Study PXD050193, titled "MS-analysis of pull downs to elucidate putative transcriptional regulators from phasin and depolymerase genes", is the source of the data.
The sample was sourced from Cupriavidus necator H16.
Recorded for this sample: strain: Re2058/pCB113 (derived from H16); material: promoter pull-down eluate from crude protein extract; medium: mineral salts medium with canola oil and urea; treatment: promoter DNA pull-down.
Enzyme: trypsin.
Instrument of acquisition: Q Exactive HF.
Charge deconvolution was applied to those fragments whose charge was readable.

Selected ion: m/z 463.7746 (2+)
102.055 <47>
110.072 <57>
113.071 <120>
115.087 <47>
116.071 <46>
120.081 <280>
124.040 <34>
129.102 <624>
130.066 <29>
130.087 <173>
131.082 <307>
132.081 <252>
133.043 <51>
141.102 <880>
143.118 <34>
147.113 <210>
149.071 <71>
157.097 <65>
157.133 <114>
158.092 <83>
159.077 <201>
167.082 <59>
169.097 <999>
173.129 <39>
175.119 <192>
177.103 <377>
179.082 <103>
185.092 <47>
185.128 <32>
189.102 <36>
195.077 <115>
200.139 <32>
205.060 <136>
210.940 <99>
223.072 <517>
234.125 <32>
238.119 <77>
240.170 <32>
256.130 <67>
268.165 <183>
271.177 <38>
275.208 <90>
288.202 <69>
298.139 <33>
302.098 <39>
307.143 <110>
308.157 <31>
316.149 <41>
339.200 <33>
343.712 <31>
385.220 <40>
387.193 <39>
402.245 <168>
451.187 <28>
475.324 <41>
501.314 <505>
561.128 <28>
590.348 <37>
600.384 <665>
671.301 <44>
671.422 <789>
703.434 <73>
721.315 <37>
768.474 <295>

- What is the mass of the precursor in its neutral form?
  It comes to 925.535 Da, via (m/z − 1.00728) × 2.

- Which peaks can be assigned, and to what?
  a2 (131.082), y1-NH3 (158.092), b2 (159.077), y1 (175.119), b3-H2O (238.119), b3 (256.130), internal PAV (268.165), y2-NH3 (271.177), y2 (288.202), y3-NH3 (385.220), y3 (402.245), y4 (501.314), y5 (600.384), y6 (671.422), y7 (768.474)

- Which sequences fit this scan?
  ASPAVVNIR
Estimated probability: 99%

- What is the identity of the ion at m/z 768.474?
  The m/z 768.474 peak is y7, meaning the last 7 residues (PAVVNIR), charge 1+.

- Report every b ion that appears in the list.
  b2 and b3.

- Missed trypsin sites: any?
  No site was missed.